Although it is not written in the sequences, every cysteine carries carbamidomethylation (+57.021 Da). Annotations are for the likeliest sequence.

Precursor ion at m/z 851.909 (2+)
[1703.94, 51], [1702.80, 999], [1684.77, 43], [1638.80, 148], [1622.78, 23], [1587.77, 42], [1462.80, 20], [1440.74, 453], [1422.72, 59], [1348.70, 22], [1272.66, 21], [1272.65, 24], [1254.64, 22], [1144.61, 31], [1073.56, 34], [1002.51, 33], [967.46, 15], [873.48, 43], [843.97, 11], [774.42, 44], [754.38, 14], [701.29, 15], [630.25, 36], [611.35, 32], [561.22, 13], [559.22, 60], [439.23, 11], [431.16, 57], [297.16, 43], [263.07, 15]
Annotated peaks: 263.07 b2, 297.16 internal-PAQ, 431.16 b4, 439.23 internal-PAQAA, 559.22 b5, 611.35 y5, 630.25 b6, 701.29 b7, 774.42 y6, 873.48 y7, 1002.51 y8, 1073.56 y9, 1144.61 y10, 1254.64 y11-H2O, 1272.66 y11, 1422.72 y13-H2O, 1440.74 y13, 1587.77 y14, 1702.80 parent
Rank 1: DM(ox)PAQAAEVYHDLVK (almost certain, 99%)
PTMs: oxidation on M2; Share of listed intensity explained: 84%; Cleavages seen: 9 of 14; Source protein: Tetratricopeptide repeat protein (Amuc_1443, B2UKZ2); Residues: 154-168; Observed mass: 1701.803 Da

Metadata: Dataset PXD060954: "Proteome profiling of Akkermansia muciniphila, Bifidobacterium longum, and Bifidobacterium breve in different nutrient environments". Sampled organism(s): Akkermansia muciniphila ATCC BAA-835. Recorded for this sample: strain: ATCC BAA-835; treatment: monoculture; medium: BHI base medium; material: cell pellet; time: 24 h. The proteins had been digested by trypsin. The data come from timsTOF Pro.